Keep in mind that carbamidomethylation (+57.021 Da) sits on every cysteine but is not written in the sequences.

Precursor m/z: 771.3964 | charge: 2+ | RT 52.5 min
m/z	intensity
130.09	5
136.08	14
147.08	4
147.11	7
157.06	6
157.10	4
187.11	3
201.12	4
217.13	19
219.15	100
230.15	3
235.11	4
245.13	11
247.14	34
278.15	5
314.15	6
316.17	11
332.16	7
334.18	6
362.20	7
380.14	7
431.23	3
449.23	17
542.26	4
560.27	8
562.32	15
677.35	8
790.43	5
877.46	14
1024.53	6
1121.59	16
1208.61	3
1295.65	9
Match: FVSSPFSLDLSNTK
Confidence: confident
PTMs: none
Bonds covered: 11 of 13
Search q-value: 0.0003
From protein: C4a anaphylatoxin (LOC100059239, A0A9L0R7H5)
Position in protein: 362-375
Taxon: Equus caballus
Observed mass: 1540.778 Da
Order not shown by the fragments: F1-V2, N12-T13
Peak annotations: y1-NH3 130.09; y1 147.11; internal-VS 187.11; internal-SL 201.12; internal-PF-CO 217.13; a2 219.15; y2-H2O 230.15; internal-FS 235.11; internal-PF 245.13; b2 247.14; internal-SPF-H2O 314.15; b3-H2O 316.17; internal-SPF 332.16; b3 334.18; y3 362.20; y4-H2O 431.23; y4 449.23; internal-PFSLD 560.27; y5 562.32; y6 677.35; y7 790.43; y8 877.46; y9 1024.53; y10 1121.59; y11 1208.61; y12 1295.65

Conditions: Source species: Equus caballus. Sample conditions: material: synovial fluid; health: healthy; collection: post mortem, abattoir; extract: ProteoMiner low-abundance protein enrichment, on-bead tryptic digest. The protease used was trypsin. For these measurements the instrument was Q Exactive.